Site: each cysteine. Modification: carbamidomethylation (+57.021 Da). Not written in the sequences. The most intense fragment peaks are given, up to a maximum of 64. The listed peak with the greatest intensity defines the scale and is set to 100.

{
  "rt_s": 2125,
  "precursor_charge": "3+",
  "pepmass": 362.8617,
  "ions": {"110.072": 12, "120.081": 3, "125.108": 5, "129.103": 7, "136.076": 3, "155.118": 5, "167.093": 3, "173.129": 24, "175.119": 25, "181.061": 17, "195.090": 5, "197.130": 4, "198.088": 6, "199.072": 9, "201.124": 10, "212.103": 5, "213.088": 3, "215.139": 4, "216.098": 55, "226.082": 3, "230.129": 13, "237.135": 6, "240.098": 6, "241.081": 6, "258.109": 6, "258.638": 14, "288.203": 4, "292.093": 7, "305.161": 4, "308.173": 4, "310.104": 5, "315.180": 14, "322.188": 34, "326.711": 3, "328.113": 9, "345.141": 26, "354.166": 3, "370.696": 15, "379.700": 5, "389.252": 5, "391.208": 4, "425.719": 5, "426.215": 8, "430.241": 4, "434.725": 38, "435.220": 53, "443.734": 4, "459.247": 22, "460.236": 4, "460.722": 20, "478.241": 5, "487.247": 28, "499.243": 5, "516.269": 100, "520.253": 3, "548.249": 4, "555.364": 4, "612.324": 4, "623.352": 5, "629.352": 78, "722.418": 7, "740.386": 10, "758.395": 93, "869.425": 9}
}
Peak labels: 110.07 [immonium H], 120.08 [immonium F], 173.13 [a2], 175.12 [y1], 198.09 [int(SQ-H2O)], 201.12 [b2], 216.10 [int(SQ)], 230.13 [y3²⁺], 240.10 [int(QE-H2O)], 258.11 [int(QE)], 258.64 [y4²⁺], 305.16 [y2-NH3], 308.17 [int(LGH)], 315.18 [y5²⁺], 322.19 [y2], 345.14 [int(SQE)], 370.70 [y6-H2O²⁺], 379.70 [y6²⁺], 434.73 [y7-H2O²⁺], 435.22 [y7-NH3²⁺], 443.73 [y7²⁺], 459.25 [y3], 478.24 [y8-H2O²⁺], 487.25 [y8²⁺], 499.24 [y4-NH3], 516.27 [y4], 612.32 [y5-NH3], 629.35 [y5], 740.39 [y6-H2O], 758.40 [y6], 869.43 [y7-NH3]
Peptide call: LSQELGHFR (very strong, 99%)
Mods: none | Monoisotopic mass: 1085.5618 Da | Mass error: +1.4 ppm | Share of listed intensity explained: 79% | Backbone bonds with an ion: 8 of 8 | Protein match: Protocadherin-12 (PCDH12, Q9NPG4) | Residues: 393-401 | Organism: Homo sapiens | Precursor neutral mass: 1085.563 Da | Order not fixed by the main ion series: none

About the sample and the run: This one is from Homo sapiens. Fragmentation was carried out by HCD.